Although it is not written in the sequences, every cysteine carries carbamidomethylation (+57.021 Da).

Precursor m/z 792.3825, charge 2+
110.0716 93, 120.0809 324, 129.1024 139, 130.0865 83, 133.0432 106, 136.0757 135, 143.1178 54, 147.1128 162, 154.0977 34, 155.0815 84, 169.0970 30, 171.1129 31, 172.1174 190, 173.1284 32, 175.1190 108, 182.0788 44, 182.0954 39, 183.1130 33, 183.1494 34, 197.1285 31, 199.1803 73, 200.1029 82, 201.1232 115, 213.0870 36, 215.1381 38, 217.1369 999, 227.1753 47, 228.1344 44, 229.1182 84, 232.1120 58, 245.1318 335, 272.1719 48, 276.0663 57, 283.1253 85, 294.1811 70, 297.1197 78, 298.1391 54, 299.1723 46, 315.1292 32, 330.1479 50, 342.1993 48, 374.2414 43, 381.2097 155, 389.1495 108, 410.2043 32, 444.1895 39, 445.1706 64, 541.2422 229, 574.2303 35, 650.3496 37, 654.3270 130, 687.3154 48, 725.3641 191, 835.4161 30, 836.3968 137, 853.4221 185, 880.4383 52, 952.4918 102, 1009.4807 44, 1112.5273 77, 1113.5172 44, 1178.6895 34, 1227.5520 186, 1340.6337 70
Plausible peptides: {"QAFDLETEFENLK": "firm"}
Mods: none; Molecular formula: C71H106N16O25; Monoisotopic mass: 1582.7515 Da; Measured neutral mass: 1582.750 Da; Order not fixed by the main ion series: Q1-A2, F3-L5, T7-E8, F9-E10, N11-L12
Peak identities: y_1 (147.1128); y_3 (374.2414); y_5 (650.3496); y_7 (880.4383); y_8 (1009.4807); b_2 (200.1029); y_1-H2O (129.1024); y_1-NH3 (130.0865); b_2-H2O (182.0954); b_3-NH3 (330.1479); b_4-H2O (444.1895); b_4-NH3 (445.1706); immonium F (120.0809)

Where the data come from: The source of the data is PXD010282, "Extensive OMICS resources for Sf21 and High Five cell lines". Species in the dataset: Spodoptera frugiperda and Trichoplusia ni. Sample details: strain: Sf21; material: cells; extract: tryptic peptides, high pH reversed-phase prefractionated; method: MaxQuant Andromeda peak list, HCD FTMS. Proteins were digested with trypsin. Fragments with a clear isotope pattern were recalculated as singly charged ions.